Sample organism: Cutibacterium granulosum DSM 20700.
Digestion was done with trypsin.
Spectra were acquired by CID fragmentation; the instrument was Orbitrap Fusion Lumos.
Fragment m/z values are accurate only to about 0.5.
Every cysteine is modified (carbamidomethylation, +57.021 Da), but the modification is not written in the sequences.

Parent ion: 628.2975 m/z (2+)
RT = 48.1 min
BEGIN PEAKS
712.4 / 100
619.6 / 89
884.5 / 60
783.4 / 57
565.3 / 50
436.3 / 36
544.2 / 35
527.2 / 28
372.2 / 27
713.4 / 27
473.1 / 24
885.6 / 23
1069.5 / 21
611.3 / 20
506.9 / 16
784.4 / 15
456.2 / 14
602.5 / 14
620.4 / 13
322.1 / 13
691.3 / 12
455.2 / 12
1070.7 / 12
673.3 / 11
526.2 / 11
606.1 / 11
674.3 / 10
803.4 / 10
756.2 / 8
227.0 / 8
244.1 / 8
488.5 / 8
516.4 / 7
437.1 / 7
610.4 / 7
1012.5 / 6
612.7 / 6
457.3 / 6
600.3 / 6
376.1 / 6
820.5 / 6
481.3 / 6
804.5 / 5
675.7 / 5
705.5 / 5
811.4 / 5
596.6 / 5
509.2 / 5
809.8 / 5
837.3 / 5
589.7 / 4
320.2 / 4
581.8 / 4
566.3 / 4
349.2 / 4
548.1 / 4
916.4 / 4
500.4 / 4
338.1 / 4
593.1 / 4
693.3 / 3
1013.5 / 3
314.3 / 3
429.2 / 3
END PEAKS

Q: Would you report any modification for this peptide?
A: No.

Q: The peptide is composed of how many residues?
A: The peptide has 10 residues.

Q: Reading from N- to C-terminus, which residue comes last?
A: Arginine (R).

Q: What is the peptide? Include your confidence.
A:
- WGQTAFENFR [high, 99%]

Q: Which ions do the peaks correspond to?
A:
244.1: b2
322.1: y2
372.2: b3
436.3: y3
437.1: y3 13C
455.2: b4-H2O
456.2: b4-NH3
473.1: b4
506.9: y8²⁺
526.2: b5-H2O
527.2: b5-NH3
544.2: b5
565.3: y4
566.3: y4 13C
619.6: p-H2O²⁺
673.3: b6-H2O
691.3: b6
712.4: y5
713.4: y5 13C
783.4: y6
784.4: y6 13C
803.4: b7-NH3
804.5: b7-NH3 13C
884.5: y7
885.6: y7 13C
916.4: b8-H2O
1012.5: y8
1013.5: y8 13C
1069.5: y9
1070.7: y9 13C

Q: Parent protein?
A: Aconitate hydratase (acnA, U1GJL3), residues 157 to 166.